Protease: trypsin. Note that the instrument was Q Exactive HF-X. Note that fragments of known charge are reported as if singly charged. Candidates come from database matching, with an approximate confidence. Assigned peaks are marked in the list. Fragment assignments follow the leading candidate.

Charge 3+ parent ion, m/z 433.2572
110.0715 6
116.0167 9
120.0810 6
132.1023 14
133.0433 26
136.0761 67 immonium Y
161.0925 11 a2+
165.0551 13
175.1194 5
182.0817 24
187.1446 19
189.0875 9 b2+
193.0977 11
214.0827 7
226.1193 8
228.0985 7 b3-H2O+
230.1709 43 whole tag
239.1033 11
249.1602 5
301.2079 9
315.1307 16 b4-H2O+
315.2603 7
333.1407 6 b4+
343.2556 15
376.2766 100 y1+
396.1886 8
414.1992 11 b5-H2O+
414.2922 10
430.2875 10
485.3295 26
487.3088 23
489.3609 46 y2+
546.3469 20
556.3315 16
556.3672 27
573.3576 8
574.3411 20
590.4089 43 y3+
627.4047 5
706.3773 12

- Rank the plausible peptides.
  TSGSVYITLK[TMT6plex]
Match confidence: 99%

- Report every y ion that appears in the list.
  y1, y2 and y3.

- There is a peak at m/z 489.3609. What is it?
  The peak at m/z 489.3609 is the ion y2+, which here means the last 2 residues (LK), charge 1+.